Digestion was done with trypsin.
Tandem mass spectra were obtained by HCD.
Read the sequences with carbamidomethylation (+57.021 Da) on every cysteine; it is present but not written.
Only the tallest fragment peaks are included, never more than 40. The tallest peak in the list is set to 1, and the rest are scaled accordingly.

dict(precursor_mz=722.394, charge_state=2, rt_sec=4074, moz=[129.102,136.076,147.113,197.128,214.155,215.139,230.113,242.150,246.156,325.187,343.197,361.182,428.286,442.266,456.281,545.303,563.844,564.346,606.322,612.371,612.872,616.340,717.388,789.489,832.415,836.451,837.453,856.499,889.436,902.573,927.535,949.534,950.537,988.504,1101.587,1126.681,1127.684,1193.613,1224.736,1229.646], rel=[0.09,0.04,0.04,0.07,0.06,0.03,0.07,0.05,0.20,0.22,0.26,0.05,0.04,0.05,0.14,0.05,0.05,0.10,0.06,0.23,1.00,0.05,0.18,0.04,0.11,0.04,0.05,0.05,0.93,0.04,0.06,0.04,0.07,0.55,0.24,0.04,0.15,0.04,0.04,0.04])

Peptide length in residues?
Number of residues: 14.

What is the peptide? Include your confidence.
1) LTQLVGDTAAIDAR - 0.99

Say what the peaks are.
889.44: y9
988.50: y10
343.20: b3
1101.59: y11
612.37: b6
325.19: b3-H2O
246.16: y2
717.39: y7
456.28: b4
832.42: y8
197.13: b2-H2O
230.11: internal TQ
606.32: y12-H2O++
214.16: internal QL-CO
242.15: internal QL
545.30: y5
361.18: y3
616.34: y6
442.27: internal TQLV
428.29: a4
1229.65: y12
215.14: b2

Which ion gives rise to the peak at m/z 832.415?
The peak at m/z 832.415 comes from y8, that is, the last 8 residues (DTAAIDAR), charge 1+.